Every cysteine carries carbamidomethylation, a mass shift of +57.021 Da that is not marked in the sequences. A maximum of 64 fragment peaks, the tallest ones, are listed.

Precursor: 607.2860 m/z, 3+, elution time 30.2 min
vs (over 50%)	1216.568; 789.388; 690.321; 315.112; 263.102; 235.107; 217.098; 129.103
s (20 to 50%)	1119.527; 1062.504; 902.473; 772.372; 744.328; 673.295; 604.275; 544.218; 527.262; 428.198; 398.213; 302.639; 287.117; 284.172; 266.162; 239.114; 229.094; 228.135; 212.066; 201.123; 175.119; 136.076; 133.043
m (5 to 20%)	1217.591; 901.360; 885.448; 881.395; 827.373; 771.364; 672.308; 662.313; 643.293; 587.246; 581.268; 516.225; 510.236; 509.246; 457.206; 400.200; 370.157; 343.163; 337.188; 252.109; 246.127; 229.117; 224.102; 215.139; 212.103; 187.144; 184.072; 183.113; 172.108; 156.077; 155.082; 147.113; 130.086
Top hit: FDINNPGCIVYENHK 0.99
Mods: only the fixed ones | Elemental formula: C80H118N22O25S | Error: +0.1 ppm | Backbone bonds with an ion: 11 of 14 | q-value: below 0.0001 | Protein: Aldo keto reductase family 1 member B4 (EmuJ_000156400, A0A087VZW9) | Position in protein: 154-168 | Protein's organism: Echinococcus multilocularis | Observed mass: 1818.836 Da
Labelled peaks: y1-H2O+ (129.103), y1-NH3+ (130.086), imm(C(cam)) (133.043), imm(Y) (136.076), y1+ (147.113), int PG (155.082), int DI-CO (201.123), int NP (212.103), int IN (228.135), int NN (229.094), int DI (229.117), a2+ (235.107), int NH (252.109), b2+ (263.102), y2-H2O+ (266.162), y2+ (284.172), int PGC (315.112), int DIN (343.163), y3+ (398.213), int PGCI (428.198), int DINN (457.206), y4-H2O+ (509.246), y4-NH3+ (510.236), y4+ (527.262), int YENH (544.218), b5-NH3+ (587.246), b5+ (604.275), y5-H2O+ (672.308), y5-NH3+ (673.295), y5+ (690.321), y6+ (789.388), y7-NH3+ (885.448), b8-NH3+ (901.360), y7+ (902.473), y8+ (1062.504), y9+ (1119.527), y10+ (1216.568)

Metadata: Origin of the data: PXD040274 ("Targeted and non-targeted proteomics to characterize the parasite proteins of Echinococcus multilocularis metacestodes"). Taxonomy: Echinococcus multilocularis. Experimental condition: material: metacestode vesicle tissue; method: nanoLC C18, Q Exactive, data-dependent label-free. For digestion, trypsin was used. Fragmentation | HCD.